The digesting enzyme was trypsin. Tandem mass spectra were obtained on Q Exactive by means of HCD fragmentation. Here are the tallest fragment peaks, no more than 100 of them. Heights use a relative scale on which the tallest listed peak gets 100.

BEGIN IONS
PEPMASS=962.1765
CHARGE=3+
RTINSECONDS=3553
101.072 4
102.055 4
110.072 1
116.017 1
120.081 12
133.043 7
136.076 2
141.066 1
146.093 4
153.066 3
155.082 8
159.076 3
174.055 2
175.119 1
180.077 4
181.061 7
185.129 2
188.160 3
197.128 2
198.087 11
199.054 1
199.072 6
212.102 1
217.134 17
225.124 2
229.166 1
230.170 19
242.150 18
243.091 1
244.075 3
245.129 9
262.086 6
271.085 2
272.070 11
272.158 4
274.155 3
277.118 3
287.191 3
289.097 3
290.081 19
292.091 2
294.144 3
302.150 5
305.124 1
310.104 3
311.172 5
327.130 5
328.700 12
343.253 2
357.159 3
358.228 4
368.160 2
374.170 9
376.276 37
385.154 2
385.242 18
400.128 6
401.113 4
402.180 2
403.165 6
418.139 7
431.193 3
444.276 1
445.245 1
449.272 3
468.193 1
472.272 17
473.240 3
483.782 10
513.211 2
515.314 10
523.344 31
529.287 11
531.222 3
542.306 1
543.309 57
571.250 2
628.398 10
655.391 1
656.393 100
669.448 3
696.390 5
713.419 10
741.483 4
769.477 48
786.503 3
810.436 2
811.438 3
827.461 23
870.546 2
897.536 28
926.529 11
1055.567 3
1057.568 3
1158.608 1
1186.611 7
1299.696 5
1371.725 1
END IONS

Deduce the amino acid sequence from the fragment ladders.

Neutral mass 2883.508 Da (precursor m/z 962.1765, 3+).

y ladder (C-terminus first), start = water + proton (19.018):
y1 376.276: +357.258 = K(+229.16)
y2 523.344: +147.068 = F
y3 713.419: +190.075 = W(+3.99)
y4 827.461: +114.042 = N
y5 926.529: +99.068 = V
y6 1055.567: +129.038 = E
Intact peptide (MH+) less the final y ion: 1828.95 = an unassigned stretch

b ions in order from the N-terminus, measured from a proton (1.007):
b1 287.191: +286.184 = G with the terminal +229.16
b2 358.228: +71.037 = A
b3 472.272: +114.044 = N
b4 543.309: +71.037 = A
b5 656.393: +113.084 = L/I
b6 769.477: +113.084 = L/I
b7 897.536: +128.059 = Q
b8 1057.568: +160.032 = C(+57.02)
b9 1186.611: +129.043 = E
b10 1299.696: +113.085 = L/I

From b 1299.696, y 1055.567 and the neutral mass: 530.26 = an unassigned stretch

Sequence with mass gaps: [TMT6plex]-GANALLQC[Carbamidomethyl]EL<530.26>EVNW[Trp->Kynurenin]FK[TMT6plex]. Any L could be I.

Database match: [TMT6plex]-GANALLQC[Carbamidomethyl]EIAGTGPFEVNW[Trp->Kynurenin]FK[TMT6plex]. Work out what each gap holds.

Gap 530.26 -> AGTGPF (530.249)
Total: 2883.499 Da calculated, 2883.508 Da from the precursor.

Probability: 90%
Fragment annotation:
376.276 y1
523.344 y2
713.419 y3
827.461 y4
926.529 y5
1055.567 y6
287.191 b1
358.228 b2
472.272 b3
543.309 b4
656.393 b5
769.477 b6
897.536 b7
1057.568 b8
1186.611 b9
1299.696 b10
696.390 y3-NH3
810.436 y4-NH3
444.276 a3
515.314 a4
628.398 a5
741.483 a6
1158.608 a9
141.066 internal GT-H2O
155.082 internal GP
159.076 internal GT
185.129 internal AL
217.134 internal PF-CO
242.150 internal LQ
245.129 internal PF
262.086 internal C[Carbamidomethyl]E-CO
272.070 internal C[Carbamidomethyl]E-H2O
277.118 internal FE
289.097 internal QC[Carbamidomethyl]
290.081 internal C[Carbamidomethyl]E
302.150 internal GPF
305.124 internal NW[Trp->Kynurenin]
374.170 internal PFE
385.154 internal C[Carbamidomethyl]EI-H2O
400.128 internal QC[Carbamidomethyl]E-H2O
402.180 internal LQC[Carbamidomethyl]
403.165 internal C[Carbamidomethyl]EI
418.139 internal QC[Carbamidomethyl]E
431.193 internal GPFE
473.240 internal PFEV
531.222 internal LQC[Carbamidomethyl]E
101.072 immonium Q
102.055 immonium E
120.081 immonium F
133.043 immonium C(cam)
230.170 tag ion